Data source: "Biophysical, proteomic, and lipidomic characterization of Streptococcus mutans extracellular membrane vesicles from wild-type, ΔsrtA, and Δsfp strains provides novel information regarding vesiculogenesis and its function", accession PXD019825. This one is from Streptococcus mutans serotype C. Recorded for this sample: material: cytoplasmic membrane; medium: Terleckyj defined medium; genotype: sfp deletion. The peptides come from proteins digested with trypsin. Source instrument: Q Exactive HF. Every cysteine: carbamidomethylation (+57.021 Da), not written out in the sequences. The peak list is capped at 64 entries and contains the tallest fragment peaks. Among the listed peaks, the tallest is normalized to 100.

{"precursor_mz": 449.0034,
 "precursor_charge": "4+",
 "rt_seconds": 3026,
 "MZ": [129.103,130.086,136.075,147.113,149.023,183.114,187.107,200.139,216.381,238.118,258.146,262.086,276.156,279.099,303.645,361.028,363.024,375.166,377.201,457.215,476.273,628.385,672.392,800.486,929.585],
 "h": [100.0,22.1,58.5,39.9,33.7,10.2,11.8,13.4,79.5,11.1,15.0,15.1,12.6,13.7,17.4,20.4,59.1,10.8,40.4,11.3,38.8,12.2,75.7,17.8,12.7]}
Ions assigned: 129.103 (y1-H2O), 130.086 (y1-NH3), 136.075 (Imm-Y), 147.113 (y1), 258.146 (y2-H2O), 262.086 (b2), 276.156 (y2), 279.099 (int(YD)), 375.166 (b3), 377.201 (y3), 476.273 (y4), 628.385 (y11++), 672.392 (y6), 800.486 (y7)
ID: M(+15.99)NLYDVIKKPVVTEK (99%)
Modifications: oxidation on M1
Chemical formula: C81H137N19O24S
Intensity explained: 63%
Bond coverage: 9 of 14
Source protein: Large ribosomal subunit protein uL23 (rplW, A0AAX1K133)
Residues: 1-15
Residues whose order the peaks leave open: M1-N2, D5-K8, P10-V11